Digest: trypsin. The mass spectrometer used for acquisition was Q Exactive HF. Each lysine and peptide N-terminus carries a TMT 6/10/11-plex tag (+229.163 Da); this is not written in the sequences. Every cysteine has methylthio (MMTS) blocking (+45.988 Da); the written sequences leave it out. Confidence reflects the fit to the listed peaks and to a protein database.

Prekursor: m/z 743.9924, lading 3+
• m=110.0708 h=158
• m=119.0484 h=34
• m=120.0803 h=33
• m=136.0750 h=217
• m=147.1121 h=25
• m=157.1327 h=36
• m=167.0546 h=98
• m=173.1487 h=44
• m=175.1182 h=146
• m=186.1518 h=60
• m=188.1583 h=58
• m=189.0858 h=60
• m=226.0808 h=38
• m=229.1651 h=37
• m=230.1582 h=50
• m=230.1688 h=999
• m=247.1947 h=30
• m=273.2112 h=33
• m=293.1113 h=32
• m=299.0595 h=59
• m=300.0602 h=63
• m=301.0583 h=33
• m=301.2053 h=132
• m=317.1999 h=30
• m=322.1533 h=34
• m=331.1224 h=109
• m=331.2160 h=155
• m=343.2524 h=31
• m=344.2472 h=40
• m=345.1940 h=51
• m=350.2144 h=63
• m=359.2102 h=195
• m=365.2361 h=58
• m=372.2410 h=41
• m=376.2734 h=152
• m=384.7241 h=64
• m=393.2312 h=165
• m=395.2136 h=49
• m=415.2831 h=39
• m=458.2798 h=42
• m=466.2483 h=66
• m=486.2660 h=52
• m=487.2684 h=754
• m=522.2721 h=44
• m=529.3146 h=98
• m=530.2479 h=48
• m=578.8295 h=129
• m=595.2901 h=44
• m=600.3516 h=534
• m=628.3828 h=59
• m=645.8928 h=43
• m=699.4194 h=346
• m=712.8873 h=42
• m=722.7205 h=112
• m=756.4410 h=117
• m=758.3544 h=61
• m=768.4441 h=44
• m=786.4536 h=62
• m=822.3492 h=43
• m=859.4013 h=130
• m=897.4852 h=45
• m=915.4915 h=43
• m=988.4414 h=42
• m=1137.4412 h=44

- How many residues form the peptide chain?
  It has 17 residues.

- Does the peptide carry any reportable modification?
  Yes, it has oxidation on M16.

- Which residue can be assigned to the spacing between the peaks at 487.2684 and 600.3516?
  The residue mass of leucine or isoleucine (L/I) is 113.0841, which matches the gap of 113.0832.

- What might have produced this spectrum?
  AADLVSENCETYEAHM(+15.99)R (confidence 99%)

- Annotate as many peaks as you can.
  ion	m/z
imm. H	110.0708
imm. Y	136.0750
y(1)	175.1182
cleaved tag	230.1688
a(1)	273.2112
int YE	293.1113
b(1)	301.2053
y(2)	322.1533
int SEN	331.1224
a(2)	344.2472
b(2)	372.2410
y(3)-CH4SO	395.2136
y(4)-CH4SO	466.2483
b(3)	487.2684
y(4)	530.2479
y(5)-CH4SO	595.2901
b(4)	600.3516
b(5)	699.4194
y(6)-CH4SO	758.3544
b(6)-H2O	768.4441
b(6)	786.4536
y(6)	822.3492
y(7)-CH4SO	859.4013
b(7)-H2O	897.4852
b(7)	915.4915
y(8)-CH4SO	988.4414
y(9)-CH4SO	1137.4412

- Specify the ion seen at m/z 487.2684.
  m/z 487.2684: b(3), the first 3 residues (AAD), charge 1+.

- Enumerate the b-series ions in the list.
  b1, b2, b3, b4, b5, b6 and b7.

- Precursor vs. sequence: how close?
  -6.7 ppm, based on a calculated m/z of 743.9974.

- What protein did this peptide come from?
  Selenocysteine lyase (Scly, Q9JLI6, Mus musculus), residues 296 to 312 (other genes whose proteins hold it: 1).